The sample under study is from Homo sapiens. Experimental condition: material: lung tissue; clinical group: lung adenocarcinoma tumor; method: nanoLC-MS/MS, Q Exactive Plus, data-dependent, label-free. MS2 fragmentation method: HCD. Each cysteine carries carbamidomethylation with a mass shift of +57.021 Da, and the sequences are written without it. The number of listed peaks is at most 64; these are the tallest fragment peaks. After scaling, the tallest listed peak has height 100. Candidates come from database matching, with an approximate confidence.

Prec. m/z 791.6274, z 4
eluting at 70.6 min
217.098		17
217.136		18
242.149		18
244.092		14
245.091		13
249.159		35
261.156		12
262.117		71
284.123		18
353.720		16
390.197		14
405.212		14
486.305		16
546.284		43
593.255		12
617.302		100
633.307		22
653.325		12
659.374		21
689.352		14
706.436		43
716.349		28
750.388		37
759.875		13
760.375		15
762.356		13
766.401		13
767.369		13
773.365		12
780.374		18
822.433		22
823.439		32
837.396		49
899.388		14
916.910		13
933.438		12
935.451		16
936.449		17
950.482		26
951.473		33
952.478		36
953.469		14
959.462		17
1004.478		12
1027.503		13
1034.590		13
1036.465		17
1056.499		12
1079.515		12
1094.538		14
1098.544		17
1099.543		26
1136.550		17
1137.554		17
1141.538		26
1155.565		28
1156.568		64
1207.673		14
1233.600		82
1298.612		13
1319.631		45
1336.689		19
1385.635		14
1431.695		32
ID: SLTNAASTHTTNEGIFSPTPGELGFSSFHR
Conf.: strong, 90%
PTMs: none | Theoretical neutral mass: 3162.5007 Da | Bond coverage: 11 of 29 | From protein: Basement membrane-specific heparan sulfate proteoglycan core protein (HSPG2, P98160) | Protein's organism: Homo sapiens | Neutral mass: 3162.480 Da
Fragment ions:
PGE internal 284.12
GIFS internal 405.21
y4 546.28
y11 2+ 617.30
y5 633.31
y13 2+ 716.35
y14 2+ 759.88
y14 2+ 13C 760.38
y6-H2O 762.36
y6 780.37
y7 837.40
y8 950.48
y9 1079.52
y10 1136.55
y10 13C 1137.55
b23-NH3 2+ 1155.57
y11 1233.60
b14 1385.64
y13 1431.70